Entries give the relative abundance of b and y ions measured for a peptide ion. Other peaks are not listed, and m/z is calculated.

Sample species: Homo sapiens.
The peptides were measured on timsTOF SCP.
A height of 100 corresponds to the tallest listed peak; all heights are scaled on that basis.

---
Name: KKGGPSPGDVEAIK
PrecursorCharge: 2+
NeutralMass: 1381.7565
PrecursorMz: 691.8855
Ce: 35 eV
productMz: [257.197,260.197,331.234,460.277,555.325,559.345,731.393,824.426,828.446,915.478,1012.531,1123.574,1126.574,1236.658]
abundance: [73,62,68,100,92,68,94,63,76,57,9,56,43,90]
annotation: ["b2","y2","y3","y4","b6","y5","y7","b9","y8","y9","y10","b12","y12","b13"]

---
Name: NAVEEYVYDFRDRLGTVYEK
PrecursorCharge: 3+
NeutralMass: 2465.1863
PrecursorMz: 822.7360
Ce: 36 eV
productMz: [285.156,414.198,439.219,540.788,543.241,618.838,692.373,749.886,805.373,831.418,962.484,1014.495,1027.005,1091.526,1141.060,1160.548]
abundance: [60,43,39,100,65,65,64,58,14,60,64,65,45,64,51,49]
annotation: ["b3","b4","y3","y9²⁺","b5","y10²⁺","y11²⁺","y12²⁺","b7","y13²⁺","y15²⁺","b17²⁺","y16²⁺","y17²⁺","y18²⁺","b19²⁺"]

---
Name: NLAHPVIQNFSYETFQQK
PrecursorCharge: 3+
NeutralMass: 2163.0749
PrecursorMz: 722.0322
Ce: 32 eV
productMz: [228.134,316.679,373.221,403.230,436.230,437.251,472.230,494.272,515.746,533.283,550.298,567.806,611.322,632.352,646.301,651.346,710.331,745.436,780.389,807.899,873.494,943.452,945.463,968.981,987.537,1030.484,1134.605,1221.637]
abundance: [55,100,53,49,54,31,76,59,91,59,66,66,48,32,51,83,46,73,60,99,36,37,47,53,46,41,13,79]
annotation: ["b2","b6²⁺","b7²⁺","y3","b4","b8²⁺","y7²⁺","b9²⁺","y8²⁺","b5","y4","b10²⁺","b11²⁺","b6","y10²⁺","y5","y11²⁺","b7","y6","b14²⁺","b8","y7","b16²⁺","y16²⁺","b9","y8","b10","b11"]

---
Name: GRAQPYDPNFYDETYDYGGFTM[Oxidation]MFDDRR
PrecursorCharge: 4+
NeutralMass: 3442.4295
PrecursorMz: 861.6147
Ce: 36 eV
productMz: [394.688,413.226,493.713,500.236,561.274,573.770,655.302,673.342,674.792,708.342,712.815,756.324,777.336,788.369,813.837,827.860,885.421,895.369,909.392,945.893,999.464,1010.414,1067.928,1146.533,1149.459,1222.994,1424.623]
abundance: [76,100,62,87,47,56,46,38,58,40,88,78,78,33,69,69,27,61,44,67,50,37,65,38,61,48,42]
annotation: ["b7²⁺","b4","y7²⁺","b9²⁺","y4","b10²⁺","b11²⁺","b6","y11²⁺","y5","b12²⁺","y12²⁺","b13²⁺","b7","y13²⁺","b14²⁺","b8","y14²⁺","b15²⁺","y15²⁺","b9","y16²⁺","y17²⁺","b10","y18²⁺","y19²⁺","b12"]

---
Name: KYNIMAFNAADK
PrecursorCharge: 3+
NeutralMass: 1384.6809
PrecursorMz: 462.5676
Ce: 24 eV
productMz: [333.166,333.177,404.214,406.208,518.257,519.293,650.333,665.325,721.370,736.362]
abundance: [100,50,71,61,77,55,58,76,48,42]
annotation: ["y6²⁺","y3","y4","b3","y5","b4","b5","y6","b6","y7"]

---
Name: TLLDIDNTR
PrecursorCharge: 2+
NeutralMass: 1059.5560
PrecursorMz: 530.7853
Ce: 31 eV
productMz: [215.139,276.167,328.223,390.210,443.250,505.237,556.334,618.321,671.361,733.348,785.404,846.432,886.452,959.516]
abundance: [4,2,4,10,5,28,1,48,2,72,1,100,1,2]
annotation: ["b2","y2","b3","y3","b4","y4","b5","y5","b6","y6","b7","y7","b8","y8"]

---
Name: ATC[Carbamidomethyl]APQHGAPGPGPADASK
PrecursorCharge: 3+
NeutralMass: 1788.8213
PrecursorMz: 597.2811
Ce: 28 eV
productMz: [234.145,305.182,333.123,371.690,404.160,412.179,420.209,447.698,448.727,484.246,491.246,496.224,512.757,524.735,581.286,588.299,601.772,629.271,645.315,645.320,693.842,729.360,742.373,766.330,778.849,799.394,809.376,823.352,859.899,894.389,896.447,967.484,1024.506,1048.463,1161.565,1202.537]
abundance: [13,6,16,24,14,17,10,11,100,12,15,6,16,14,15,20,9,3,12,10,53,15,22,5,9,11,48,9,9,7,30,7,11,9,6,3]
annotation: ["y2","y3","b3","y8²⁺","b4","b8²⁺","y4","b9²⁺","y10²⁺","y11²⁺","y5","b10²⁺","y12²⁺","b11²⁺","y13²⁺","y6","b13²⁺","b6","y14²⁺","y7","y15²⁺","y16²⁺","y8","b7","b17²⁺","y9","y17²⁺","b8","y18²⁺","b9","y10","y11","y12","b11","y13","b13"]

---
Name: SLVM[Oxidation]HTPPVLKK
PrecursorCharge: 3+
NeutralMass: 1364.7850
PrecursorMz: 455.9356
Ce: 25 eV
productMz: [275.208,292.647,292.710,388.292,460.290,487.360,533.807,583.342,584.413,639.884,681.466,782.513,919.572,978.508]
abundance: [53,99,85,100,80,33,61,96,65,70,56,56,30,24]
annotation: ["y2","b5²⁺","y5²⁺","y3","y8²⁺","y4","y9²⁺","y10²⁺","y5","y11²⁺","y6","y7","y8","b9"]